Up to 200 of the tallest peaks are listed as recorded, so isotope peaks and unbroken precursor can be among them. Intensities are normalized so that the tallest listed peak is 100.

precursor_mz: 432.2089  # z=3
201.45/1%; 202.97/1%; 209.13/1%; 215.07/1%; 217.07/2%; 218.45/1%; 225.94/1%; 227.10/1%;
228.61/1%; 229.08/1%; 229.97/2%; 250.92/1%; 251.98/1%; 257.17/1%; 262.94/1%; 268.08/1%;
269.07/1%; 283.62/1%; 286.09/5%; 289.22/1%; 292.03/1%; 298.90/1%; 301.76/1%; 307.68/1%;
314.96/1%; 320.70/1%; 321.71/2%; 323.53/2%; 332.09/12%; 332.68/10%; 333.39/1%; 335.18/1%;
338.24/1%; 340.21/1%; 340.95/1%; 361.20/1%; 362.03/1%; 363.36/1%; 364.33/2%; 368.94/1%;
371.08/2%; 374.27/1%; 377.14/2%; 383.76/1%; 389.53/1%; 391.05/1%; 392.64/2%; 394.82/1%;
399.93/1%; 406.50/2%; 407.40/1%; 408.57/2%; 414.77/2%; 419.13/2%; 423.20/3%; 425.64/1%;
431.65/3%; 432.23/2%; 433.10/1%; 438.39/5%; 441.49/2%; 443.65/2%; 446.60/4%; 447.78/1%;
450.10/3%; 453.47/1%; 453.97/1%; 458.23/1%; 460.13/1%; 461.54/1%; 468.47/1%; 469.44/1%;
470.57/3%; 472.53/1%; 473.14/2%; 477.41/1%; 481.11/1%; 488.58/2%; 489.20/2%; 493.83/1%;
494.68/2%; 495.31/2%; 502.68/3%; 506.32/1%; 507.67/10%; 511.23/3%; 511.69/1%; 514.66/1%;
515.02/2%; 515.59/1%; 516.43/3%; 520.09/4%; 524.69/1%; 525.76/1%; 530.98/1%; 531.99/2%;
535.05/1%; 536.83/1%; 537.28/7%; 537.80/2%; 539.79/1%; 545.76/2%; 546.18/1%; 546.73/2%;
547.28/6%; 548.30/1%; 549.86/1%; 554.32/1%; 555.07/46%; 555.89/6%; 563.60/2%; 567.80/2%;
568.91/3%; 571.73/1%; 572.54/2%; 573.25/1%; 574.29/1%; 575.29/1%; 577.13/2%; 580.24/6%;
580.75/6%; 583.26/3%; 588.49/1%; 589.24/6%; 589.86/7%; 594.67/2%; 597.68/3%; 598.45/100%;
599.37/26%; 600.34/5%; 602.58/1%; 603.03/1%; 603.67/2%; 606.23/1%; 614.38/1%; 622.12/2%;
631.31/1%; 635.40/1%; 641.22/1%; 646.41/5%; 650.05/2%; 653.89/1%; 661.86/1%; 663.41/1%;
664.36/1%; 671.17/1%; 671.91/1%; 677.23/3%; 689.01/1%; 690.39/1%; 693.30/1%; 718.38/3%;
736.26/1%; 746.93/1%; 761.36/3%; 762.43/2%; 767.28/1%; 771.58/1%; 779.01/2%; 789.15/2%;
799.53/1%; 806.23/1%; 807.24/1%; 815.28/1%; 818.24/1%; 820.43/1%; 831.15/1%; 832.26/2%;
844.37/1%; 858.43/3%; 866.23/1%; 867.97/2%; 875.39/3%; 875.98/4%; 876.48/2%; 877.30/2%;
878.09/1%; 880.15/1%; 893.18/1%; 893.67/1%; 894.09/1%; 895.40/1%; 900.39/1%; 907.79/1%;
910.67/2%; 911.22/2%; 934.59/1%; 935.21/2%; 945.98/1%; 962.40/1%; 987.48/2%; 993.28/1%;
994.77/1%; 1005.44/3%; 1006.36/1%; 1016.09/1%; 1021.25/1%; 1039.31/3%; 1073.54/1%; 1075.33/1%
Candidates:
#1 VSSENDRGFQR (confidence 99%)
Modified residues: none
Error: -1.0 ppm
Cleavages seen: 5 of 10
Stretches of unproven order: E4-D6, R7-G8, F9-R11
Peak identities: 450.10 y3, 332.09 y5^2+, 511.23 y8^2+, 555.07 y9^2+, 598.45 y10^2+, 423.20 b8^2+

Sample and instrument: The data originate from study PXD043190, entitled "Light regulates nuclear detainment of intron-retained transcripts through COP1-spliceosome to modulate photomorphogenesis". The analysed material came from Arabidopsis thaliana. Sample details: genotype: DCS5 overexpression (YFP tag); treatment: immunoprecipitation bait DCS5 (YFP tag). The protein sample was treated with trypsin for digestion. Acquired on Orbitrap Fusion with HCD. Fragment m/z values are accurate only to about 0.5.